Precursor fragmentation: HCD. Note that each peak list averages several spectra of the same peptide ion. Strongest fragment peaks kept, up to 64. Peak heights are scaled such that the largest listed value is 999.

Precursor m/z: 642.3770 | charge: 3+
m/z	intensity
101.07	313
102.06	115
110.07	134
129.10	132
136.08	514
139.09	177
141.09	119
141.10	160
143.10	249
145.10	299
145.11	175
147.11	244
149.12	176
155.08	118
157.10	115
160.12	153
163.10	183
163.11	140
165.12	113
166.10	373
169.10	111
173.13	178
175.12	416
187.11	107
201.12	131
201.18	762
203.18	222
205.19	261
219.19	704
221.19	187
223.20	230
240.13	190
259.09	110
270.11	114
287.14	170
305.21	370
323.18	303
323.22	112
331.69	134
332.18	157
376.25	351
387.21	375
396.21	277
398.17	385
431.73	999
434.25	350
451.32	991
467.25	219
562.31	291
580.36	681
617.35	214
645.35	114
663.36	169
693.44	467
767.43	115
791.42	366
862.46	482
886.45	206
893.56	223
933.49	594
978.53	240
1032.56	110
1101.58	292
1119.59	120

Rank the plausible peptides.
(+304.21)-EQTQAAVSLLEK(+304.21) [very high]

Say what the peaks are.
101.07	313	imm Q
102.06	115	imm E
110.07	134	unknown
129.10	132	unknown
136.08	514	unknown
139.09	177	unknown
141.09	119	unknown
141.10	160	unknown
143.10	249	unknown
145.10	299	unknown
145.11	175	unknown
147.11	244	unknown
149.12	176	unknown
155.08	118	unknown
157.10	115	unknown
160.12	153	unknown
163.10	183	unknown
163.11	140	unknown
165.12	113	unknown
166.10	373	unknown
169.10	111	unknown
173.13	178	unknown
175.12	416	unknown
187.11	107	unknown
201.12	131	unknown
201.18	762	unknown
203.18	222	unknown
205.19	261	unknown
219.19	704	unknown
221.19	187	unknown
223.20	230	unknown
240.13	190	unknown
259.09	110	unknown
270.11	114	unknown
287.14	170	unknown
305.21	370	whole tag
323.18	303	unknown
323.22	112	unknown
331.69	134	unknown
332.18	157	unknown
376.25	351	unknown
387.21	375	unknown
396.21	277	unknown
398.17	385	unknown
431.73	999	unknown
434.25	350	b1
451.32	991	y1
467.25	219	unknown
562.31	291	b2
580.36	681	y2
617.35	214	unknown
645.35	114	b3-H2O
663.36	169	b3
693.44	467	y3
767.43	115	unknown
791.42	366	b4
862.46	482	b5
886.45	206	unknown
893.56	223	y5
933.49	594	b6
978.53	240	unknown
1032.56	110	b7
1101.58	292	b8-H2O
1119.59	120	b8

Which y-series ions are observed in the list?
y1, y2, y3 and y5.

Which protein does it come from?
DNA topoisomerase 1 (topA, P06612), residues 252 to 263.

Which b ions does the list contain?
b1, b2, b3, b4, b5, b6, b7 and b8.